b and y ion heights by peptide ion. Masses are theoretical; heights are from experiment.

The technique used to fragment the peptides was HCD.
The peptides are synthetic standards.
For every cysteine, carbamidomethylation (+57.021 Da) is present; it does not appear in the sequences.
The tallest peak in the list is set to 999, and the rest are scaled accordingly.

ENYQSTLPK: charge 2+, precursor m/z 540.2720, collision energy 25
147.1128, 100 [y1+]
244.0928, 200 [b2+]
244.1656, 999 [y2+]
337.1976, 30 [y6++]
357.2496, 150 [y3+]
407.1561, 60 [b3+]
418.7292, 220 [y7++]
458.2973, 130 [y4+]
475.7507, 70 [y8++]
535.2147, 10 [b4+]
545.3293, 849 [y5+]
673.3879, 450 [y6+]
836.4512, 450 [y7+]
950.4942, 20 [y8+]

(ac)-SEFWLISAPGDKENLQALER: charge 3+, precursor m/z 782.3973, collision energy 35
130.0499, 110 [b1+]
175.1190, 170 [y1+]
259.0925, 160 [b2+]
304.1616, 70 [y2+]
406.1609, 579 [b3+]
417.2456, 40 [y3+]
488.2827, 110 [y4+]
550.8066, 70 [y9++]
592.2402, 340 [b4+]
616.3413, 170 [y5+]
636.8307, 30 [y11++]
685.3572, 999 [y12++]
705.3243, 100 [b5+]
720.8757, 200 [y13++]
729.4254, 80 [y6+]
764.3917, 260 [y14++]
820.9338, 180 [y15++]
843.4683, 150 [y7+]
877.4758, 130 [y16++]
970.5154, 40 [y17++]
972.5109, 180 [y8+]
1100.6058, 80 [y9+]
1215.6328, 40 [y10+]
1272.6543, 80 [y11+]
1369.7070, 210 [y12+]

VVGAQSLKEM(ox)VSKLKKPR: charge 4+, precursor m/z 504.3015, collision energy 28
175.1190, 10 [y1+]
199.1441, 110 [b2+]
400.2667, 10 [y3+]
520.6483, 20 [y13+++]
528.3616, 10 [y4+]
563.3344, 40 [y14+++]
587.0135, 30 [y15+++]
606.0206, 999 [y16+++]
616.3632, 10 [y10++]
639.0435, 190 [y17+++]
641.4457, 10 [y5+]
680.4106, 20 [y11++]
780.4687, 20 [y13++]

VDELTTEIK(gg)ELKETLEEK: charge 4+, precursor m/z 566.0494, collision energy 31
147.1128, 110 [y1+]
203.1026, 40 [y3++]
215.1026, 370 [b2+]
276.1554, 210 [y2+]
344.1452, 180 [b3+]
405.1980, 50 [y3+]
438.7373, 50 [y7++]
457.2293, 70 [b4+]
491.9435, 100 [y11+++]
495.2793, 130 [y8++]
518.2820, 60 [y4+]
558.2770, 30 [b5+]
559.8006, 60 [y9++]
568.6403, 120 [y13+++]
581.9719, 30 [b14+++]
602.3228, 110 [y14+++]
619.3297, 110 [y5+]
640.0175, 80 [y15+++]
680.8696, 589 [y10++]
683.0317, 20 [y16+++]
721.3740, 170 [y17+++]
737.4116, 619 [y11++]
748.3723, 170 [y6+]
788.3672, 30 [b7+]
801.9329, 589 [y12++]
852.4567, 809 [y13++]
872.4542, 30 [b14++]
876.4673, 150 [y7+]
902.9806, 999 [y14++]
959.5226, 320 [y15++]
989.5513, 50 [y8+]
1118.5940, 40 [y9+]

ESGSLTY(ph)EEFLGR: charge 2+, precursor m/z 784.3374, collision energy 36
175.1190, 300 [y1+]
217.0819, 30 [b2+]
232.1404, 460 [y2+]
345.2245, 280 [y3+]
361.1354, 30 [b4+]
492.2929, 380 [y4+]
547.7313, 130 [y8++]
621.3355, 270 [y5+]
750.3781, 450 [y6+]
993.4077, 659 [y7+]
1094.4554, 999 [y8+]
1207.5394, 240 [y9+]
1351.5930, 50 [y11+]

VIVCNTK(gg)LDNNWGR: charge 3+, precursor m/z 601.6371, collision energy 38
175.1190, 470 [y1+]
213.1598, 480 [b2+]
232.1404, 250 [y2+]
418.2197, 240 [y3+]
532.2626, 150 [y4+]
646.3056, 739 [y5+]
761.3325, 709 [y6+]
874.4166, 999 [y7+]
1116.5544, 240 [y8+]
1217.6022, 220 [y9+]
1331.6451, 290 [y10+]

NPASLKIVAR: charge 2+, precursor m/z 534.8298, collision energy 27
175.1190, 80 [y1+]
212.1030, 290 [b2+]
246.1561, 50 [y2+]
283.1401, 140 [b3+]
345.2245, 80 [y3+]
370.1721, 100 [b4+]
393.7634, 50 [y7++]
429.2820, 260 [y8++]
458.3085, 250 [y4+]
477.8084, 999 [y9++]
483.2562, 20 [b5+]
586.4035, 290 [y5+]
699.4875, 200 [y6+]
786.5196, 579 [y7+]
823.5036, 30 [b8+]
857.5567, 250 [y8+]
894.5407, 30 [b9+]